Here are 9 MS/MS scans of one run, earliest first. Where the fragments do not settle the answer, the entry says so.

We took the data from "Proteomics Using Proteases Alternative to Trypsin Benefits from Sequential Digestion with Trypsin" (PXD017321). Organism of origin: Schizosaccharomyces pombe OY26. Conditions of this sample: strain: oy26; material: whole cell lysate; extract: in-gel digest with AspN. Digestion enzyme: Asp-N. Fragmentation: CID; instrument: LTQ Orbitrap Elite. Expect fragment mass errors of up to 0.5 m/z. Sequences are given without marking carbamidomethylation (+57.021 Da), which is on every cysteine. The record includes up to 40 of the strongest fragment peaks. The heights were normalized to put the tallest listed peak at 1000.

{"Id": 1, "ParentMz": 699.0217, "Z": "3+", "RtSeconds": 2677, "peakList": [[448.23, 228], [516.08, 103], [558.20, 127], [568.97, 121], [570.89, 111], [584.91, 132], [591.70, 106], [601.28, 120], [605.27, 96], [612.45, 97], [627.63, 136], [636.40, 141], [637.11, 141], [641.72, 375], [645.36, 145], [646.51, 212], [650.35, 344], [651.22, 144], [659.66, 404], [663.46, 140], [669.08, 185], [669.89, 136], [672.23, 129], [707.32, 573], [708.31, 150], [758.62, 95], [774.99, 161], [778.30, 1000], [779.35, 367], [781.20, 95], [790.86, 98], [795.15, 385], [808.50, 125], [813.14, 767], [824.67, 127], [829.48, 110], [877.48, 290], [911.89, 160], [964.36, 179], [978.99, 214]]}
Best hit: SWVRKTASNTSVAGSDSVSR (99%)
Modified residues: none
Bonds covered: 7 of 19
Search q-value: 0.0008
Measured neutral mass: 2094.043 Da
Peaks accounted for: 448.23: y4; 650.35: y6; 651.22: y6 isotope; 659.66: b12 2+; 707.32: y7; 708.31: y7 isotope; 778.30: y8; 779.35: y8 isotope; 824.67: b16 2+; 829.48: b7; 877.48: y9; 964.36: y10

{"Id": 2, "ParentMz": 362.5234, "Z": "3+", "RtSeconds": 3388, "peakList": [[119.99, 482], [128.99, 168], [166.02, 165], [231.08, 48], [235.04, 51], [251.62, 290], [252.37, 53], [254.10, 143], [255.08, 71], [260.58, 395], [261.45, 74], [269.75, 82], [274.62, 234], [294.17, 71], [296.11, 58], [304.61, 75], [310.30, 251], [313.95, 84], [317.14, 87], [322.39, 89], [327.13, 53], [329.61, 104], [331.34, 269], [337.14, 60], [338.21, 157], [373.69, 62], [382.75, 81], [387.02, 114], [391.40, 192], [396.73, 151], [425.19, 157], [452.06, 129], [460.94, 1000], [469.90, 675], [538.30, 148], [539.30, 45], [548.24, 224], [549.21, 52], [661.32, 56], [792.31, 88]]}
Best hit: (ac)-DRPHLMKF (85%); else anything else (15%)
Modified residues: acetylation on the N-terminus
Bonds covered: 7 of 7
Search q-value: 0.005
Measured neutral mass: 1084.548 Da
Peaks accounted for: 119.99: imm. F; 166.02: y1; 269.75: y4 2+; 274.62: b4 2+; 294.17: y2; 296.11: b2-H2O; 310.30: y7 3+; 331.34: b5 2+; 338.21: y5 2+; 387.02: y6 2+; 396.73: b6 2+; 425.19: y3; 460.94: b7 2+; 538.30: y4; 539.30: y4 isotope; 548.24: b4; 549.21: b4 isotope; 661.32: b5; 792.31: b6

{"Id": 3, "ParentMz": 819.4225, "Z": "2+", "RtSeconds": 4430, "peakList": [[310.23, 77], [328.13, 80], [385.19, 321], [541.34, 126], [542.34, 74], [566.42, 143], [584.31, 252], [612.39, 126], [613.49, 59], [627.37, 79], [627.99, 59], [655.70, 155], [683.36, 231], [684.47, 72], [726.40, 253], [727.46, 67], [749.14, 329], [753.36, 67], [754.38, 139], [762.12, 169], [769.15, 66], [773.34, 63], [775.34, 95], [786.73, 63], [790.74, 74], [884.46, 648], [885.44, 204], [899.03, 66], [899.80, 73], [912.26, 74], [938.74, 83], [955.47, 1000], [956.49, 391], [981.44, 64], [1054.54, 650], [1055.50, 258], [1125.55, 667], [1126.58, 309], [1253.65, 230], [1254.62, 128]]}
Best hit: (+26)-DWGKAVASANARPPTA (75%); else anything else (25%)
Measured neutral mass: 1636.830 Da
Peaks accounted for: 310.23: b2-H2O; 328.13: b2; 385.19: y4 or b3; 541.34: y5; 566.42: b5-H2O; 584.31: b5; 612.39: y6; 613.49: y6 isotope; 683.36: b6; 684.47: b6 isotope; 726.40: y7; 727.46: y7 isotope; 749.14: y15 2+; 754.38: b7; 884.46: y9; 885.44: y9 isotope; 955.47: y10; 956.49: y10 isotope; 1054.54: y11; 1055.50: y11 isotope; 1125.55: y12; 1126.58: y12 isotope; 1253.65: y13 or b12

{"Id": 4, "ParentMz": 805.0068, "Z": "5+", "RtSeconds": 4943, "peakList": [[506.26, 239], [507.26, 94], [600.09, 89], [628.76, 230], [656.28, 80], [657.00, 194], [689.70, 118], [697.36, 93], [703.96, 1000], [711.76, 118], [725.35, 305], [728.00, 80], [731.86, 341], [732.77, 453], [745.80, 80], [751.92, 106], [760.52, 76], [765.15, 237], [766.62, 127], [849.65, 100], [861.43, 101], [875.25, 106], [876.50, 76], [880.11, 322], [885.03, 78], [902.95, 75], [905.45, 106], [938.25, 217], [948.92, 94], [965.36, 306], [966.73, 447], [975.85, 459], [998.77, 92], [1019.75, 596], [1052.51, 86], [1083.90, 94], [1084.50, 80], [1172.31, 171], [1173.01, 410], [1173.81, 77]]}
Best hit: DLASRGYRSLGVARKIEGQHWEIMGIMPCSDPPRH at M+1 (85%); else anything else (15%)
Modified residues: only the fixed ones
Bonds covered: 7 of 34
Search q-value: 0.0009
Measured neutral mass: 4019.998 Da (M+1 peak)
Peaks accounted for: 506.26: y4; 507.26: y4 isotope; 732.77: b20 3+; 751.92: b14 2+; 875.25: b23 3+; 948.92: y24 3+; 965.36: y8; 975.85: b26 3+; 1172.31: b31 3+

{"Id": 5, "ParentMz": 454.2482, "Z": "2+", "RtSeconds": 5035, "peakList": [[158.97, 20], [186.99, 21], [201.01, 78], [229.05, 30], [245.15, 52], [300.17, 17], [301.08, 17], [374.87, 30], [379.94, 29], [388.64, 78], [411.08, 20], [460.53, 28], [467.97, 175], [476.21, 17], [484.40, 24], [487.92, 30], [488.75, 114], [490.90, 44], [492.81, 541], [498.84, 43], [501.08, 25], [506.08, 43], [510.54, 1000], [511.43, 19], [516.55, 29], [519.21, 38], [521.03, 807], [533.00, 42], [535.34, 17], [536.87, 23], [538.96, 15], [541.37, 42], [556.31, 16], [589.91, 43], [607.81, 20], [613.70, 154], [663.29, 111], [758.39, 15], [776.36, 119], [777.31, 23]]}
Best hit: DGKSFQLL (70%); else NDAFSKLL (15%); else anything else (15%)
Measured neutral mass: 906.482 Da
Peaks accounted for, assuming the first: 245.15: y2; 663.29: b6; 758.39: b7-H2O; 776.36: b7; 777.31: b7 isotope

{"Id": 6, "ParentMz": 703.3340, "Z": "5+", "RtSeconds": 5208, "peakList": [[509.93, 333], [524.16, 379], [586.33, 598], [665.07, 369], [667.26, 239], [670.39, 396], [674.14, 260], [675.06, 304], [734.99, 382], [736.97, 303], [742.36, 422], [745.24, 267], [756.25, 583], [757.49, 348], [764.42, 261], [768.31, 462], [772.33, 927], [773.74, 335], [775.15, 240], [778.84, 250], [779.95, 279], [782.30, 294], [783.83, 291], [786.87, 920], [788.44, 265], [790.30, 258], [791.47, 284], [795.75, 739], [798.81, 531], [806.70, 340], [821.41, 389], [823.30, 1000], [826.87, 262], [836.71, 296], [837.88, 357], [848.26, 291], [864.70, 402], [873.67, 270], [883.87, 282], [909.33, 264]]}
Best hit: DVARVCHAHPTLSEATKEAMMAAWCGKSIHF at M+1 (75%); else anything else (25%)
Measured neutral mass: 3511.634 Da (M+1 peak)
Peaks accounted for: 826.87: b23 3+; 848.26: y7; 873.67: b16 2+; 883.87: y15 2+; 909.33: b8

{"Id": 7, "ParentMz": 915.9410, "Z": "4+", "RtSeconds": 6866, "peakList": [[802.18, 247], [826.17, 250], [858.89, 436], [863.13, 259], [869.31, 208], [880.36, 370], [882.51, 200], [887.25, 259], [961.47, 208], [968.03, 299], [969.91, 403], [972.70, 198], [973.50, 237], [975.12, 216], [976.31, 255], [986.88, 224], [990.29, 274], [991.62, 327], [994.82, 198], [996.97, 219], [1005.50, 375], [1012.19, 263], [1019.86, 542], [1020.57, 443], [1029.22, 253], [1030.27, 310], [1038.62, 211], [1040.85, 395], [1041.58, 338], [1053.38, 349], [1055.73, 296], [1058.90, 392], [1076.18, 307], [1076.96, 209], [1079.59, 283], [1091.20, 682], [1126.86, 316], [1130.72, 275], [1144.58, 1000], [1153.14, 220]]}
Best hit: DLCNVSRAGGGCCTAAAFIKCFLAQKDLSFAHL at M+2 (90%); else DLCNVSRAGGGCCTAAAFIKCFLAQ(deam)KDLSFAHL at M+1 (5%)
Modified residues: only the fixed ones
Bonds covered: 8 of 32
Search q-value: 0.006
Measured neutral mass: 3659.735 Da (M+2 peak)
Peaks accounted for, assuming the first: 826.17: b16 2+; 969.91: y16 2+; 973.50: b9; 991.62: b19 2+ or b27 3+; 1005.50: y17 2+; 1040.85: y18 2+; 1055.73: b20 2+; 1076.18: y19 2+; 1091.20: y30 3+; 1126.86: y20 2+

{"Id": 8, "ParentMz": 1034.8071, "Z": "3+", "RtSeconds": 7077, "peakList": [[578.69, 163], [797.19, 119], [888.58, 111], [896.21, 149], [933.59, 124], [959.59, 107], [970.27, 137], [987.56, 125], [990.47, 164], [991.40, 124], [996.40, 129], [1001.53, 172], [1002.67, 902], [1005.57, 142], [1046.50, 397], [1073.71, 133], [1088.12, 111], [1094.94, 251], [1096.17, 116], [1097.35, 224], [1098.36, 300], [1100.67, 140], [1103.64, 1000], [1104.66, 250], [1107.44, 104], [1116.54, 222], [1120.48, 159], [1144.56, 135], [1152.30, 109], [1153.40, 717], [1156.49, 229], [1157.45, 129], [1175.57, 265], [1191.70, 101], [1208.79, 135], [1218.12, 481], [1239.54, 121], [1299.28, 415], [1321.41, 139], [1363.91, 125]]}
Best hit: DLFEYEVDSPMSQYGAIPFMQAHKPNS at M+1 (85%); else anything else (15%)
Modified residues: none
Bonds covered: 8 of 26
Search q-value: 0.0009
Measured neutral mass: 3101.399 Da (M+1 peak)
Peaks accounted for: 578.69: y10 2+; 797.19: b6; 888.58: y16 2+; 896.21: b7; 996.40: y26 3+; 1002.67: y18 2+; 1098.36: b9; 1103.64: y20 2+; 1153.40: y21 2+; 1156.49: y10; 1157.45: y10 isotope; 1299.28: y23 2+; 1363.91: y24 2+

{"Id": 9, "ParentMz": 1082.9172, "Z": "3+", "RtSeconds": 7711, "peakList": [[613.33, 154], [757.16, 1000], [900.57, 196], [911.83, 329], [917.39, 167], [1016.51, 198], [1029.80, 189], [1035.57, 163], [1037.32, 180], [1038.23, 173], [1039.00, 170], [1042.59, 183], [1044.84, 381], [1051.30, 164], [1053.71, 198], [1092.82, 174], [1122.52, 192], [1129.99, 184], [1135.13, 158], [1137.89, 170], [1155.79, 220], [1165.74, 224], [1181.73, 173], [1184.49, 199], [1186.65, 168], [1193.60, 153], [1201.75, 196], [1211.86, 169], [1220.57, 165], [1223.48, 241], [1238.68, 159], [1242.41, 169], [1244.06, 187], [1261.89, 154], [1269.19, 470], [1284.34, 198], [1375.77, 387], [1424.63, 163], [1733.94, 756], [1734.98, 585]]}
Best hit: DVIKMLAEKNISAVPIVNSEGTLLNVYESV at M+1 (70%); else DVIKMLAEKN(deam)ISAVPIVNSEGTLLNVYESV (10%); else anything else (20%)
Measured neutral mass: 3245.730 Da (M+1 peak)
Peaks accounted for, assuming the first: 757.16: b14 2+; 900.57: b8; 911.83: b17 2+; 917.39: b26 3+; 1037.32: y9; 1155.79: b22 2+; 1223.48: y11; 1269.19: b24 2+; 1424.63: y13; 1733.94: y16; 1734.98: y16 isotope